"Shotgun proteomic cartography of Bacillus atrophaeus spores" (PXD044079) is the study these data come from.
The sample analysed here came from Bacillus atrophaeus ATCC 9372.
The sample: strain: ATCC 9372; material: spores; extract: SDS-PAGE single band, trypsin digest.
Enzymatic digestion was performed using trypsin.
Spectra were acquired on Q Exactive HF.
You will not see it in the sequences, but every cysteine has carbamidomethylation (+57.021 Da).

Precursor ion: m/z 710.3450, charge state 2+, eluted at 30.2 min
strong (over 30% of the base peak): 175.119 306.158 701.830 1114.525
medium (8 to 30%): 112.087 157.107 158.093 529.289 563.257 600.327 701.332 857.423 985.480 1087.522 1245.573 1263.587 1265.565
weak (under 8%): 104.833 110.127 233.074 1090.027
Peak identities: [(175.12, "y1 +R"), (306.16, "y2 +M"), (563.26, "y4 +QE"), (1263.59, "y11"), (529.29, "b5"), (600.33, "b6 +A"), (857.42, "b8 +QE"), (985.48, "b9 +Q"), (1114.53, "b10 +E"), (1245.57, "b11 +M"), (157.11, "y1-H2O"), (158.09, "y1-NH3"), (701.33, "p-H2O++"), (701.83, "p-NH3++"), (112.09, "R-NH3 immonium")]
Putative peptide: RAMAVAQEQEMR
Conf.: secure
Mods: none
Chemical formula: C56H98N20O19S2
Calculated mass: 1418.6759 Da
Explained intensity: 89%
Neutral mass: 1418.675 Da